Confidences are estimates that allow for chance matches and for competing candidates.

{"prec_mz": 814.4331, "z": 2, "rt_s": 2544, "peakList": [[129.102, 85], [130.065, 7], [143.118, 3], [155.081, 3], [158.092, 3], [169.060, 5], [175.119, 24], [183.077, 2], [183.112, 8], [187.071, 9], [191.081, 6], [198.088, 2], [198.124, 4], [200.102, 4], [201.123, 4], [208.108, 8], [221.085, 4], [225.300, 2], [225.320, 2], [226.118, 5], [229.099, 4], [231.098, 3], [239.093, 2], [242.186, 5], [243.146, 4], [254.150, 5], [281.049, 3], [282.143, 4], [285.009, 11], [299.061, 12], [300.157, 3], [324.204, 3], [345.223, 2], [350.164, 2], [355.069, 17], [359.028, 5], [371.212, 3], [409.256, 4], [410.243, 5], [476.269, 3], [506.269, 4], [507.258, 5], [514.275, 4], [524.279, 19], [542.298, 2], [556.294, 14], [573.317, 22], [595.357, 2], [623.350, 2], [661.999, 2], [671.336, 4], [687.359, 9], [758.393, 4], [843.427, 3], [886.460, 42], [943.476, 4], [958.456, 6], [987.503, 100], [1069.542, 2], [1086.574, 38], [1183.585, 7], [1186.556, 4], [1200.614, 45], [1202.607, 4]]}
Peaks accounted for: 175.119: y1+ +R, 345.223: y3+ +GI, 476.269: y4+ +M, 573.317: y5+ +P, 687.359: y6+ +N, 758.393: y7+ +A, 886.460: y9+ +AG, 987.503: y10+ +T, 1086.574: y11+ +V, 1200.614: y12+ +N, 187.071: b2+ +EG, 300.157: b3+ +L, 542.298: b5+ +KN, 158.092: y1-NH3+, 556.294: y5-NH3+, 1069.542: y11-NH3+, 1183.585: y12-NH3+, 169.060: b2-H2O+, 282.143: b3-H2O+, 410.243: b4-H2O+, 524.279: b5-H2O+, 623.350: b6-H2O+, 183.112: int(VT-H2O), 200.102: int(AGA), 201.123: int(VT), 229.099: int(PM), 242.186: int(LK), 243.146: int(KN)
Shortlist:
* EGLKNVTAGANPMGIR: likely, 80%
* EGLKNVTAGANPMGLR: unlikely, 15%
Observed mass: 1626.852 Da

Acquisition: The origin of the sample is Priestia megaterium NBRC 15308 = ATCC 14581. Recorded for this sample: strain: NBRC 15308 (ATCC 14581). Cleaved with trypsin. The spectra were recorded on Q Exactive.